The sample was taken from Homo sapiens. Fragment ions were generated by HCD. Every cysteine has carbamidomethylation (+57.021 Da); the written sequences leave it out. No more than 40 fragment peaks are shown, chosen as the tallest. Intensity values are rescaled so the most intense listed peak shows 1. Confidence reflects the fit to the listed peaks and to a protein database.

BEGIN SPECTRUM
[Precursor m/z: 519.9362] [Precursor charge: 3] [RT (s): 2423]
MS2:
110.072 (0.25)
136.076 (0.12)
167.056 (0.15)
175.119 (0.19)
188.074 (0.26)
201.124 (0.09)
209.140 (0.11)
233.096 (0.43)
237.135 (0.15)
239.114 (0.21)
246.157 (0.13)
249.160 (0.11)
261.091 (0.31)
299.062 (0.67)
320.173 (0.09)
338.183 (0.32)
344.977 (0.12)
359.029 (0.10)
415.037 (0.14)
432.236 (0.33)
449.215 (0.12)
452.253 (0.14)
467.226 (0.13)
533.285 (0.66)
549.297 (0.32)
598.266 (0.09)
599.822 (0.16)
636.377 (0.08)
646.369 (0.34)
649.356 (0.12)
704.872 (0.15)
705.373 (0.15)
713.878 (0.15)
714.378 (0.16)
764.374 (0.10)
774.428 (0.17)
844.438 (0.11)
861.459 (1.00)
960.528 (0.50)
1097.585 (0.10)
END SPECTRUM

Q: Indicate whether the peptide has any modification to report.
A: No, none to report.

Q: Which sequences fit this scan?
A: MEVTHVSQLTWAR
Estimated confidence: 0.99

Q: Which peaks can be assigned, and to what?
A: 110.072 immonium H, 175.119 y1, 201.124 int VT, 209.140 int HV-CO, 233.096 a2, 237.135 int HV, 239.114 int TH, 246.157 y2, 261.091 b2, 320.173 int VTH-H2O, 338.183 int VTH, 432.236 y3, 467.226 int EVTH, 533.285 y4, 549.297 y9^2, 598.266 b5, 599.822 y10^2, 646.369 y5, 649.356 y11^2, 704.872 y12-H2O^2, 705.373 y12-H2O^2+i, 713.878 y12^2, 714.378 y12^2+i, 774.428 y6, 844.438 y7-NH3, 861.459 y7, 960.528 y8, 1097.585 y9

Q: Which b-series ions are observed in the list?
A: b2 and b5.

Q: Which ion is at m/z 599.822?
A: m/z 599.822 = y10^2; the last 10 residues (THVSQLTWAR), charge 2+.

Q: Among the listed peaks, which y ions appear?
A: y1, y2, y3, y4, y5, y6, y7, y8, y9, y10, y11 and y12.

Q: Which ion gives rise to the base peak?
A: The ion observed at m/z 861.459 is y7. It represents the last 7 residues (SQLTWAR), charge 1+.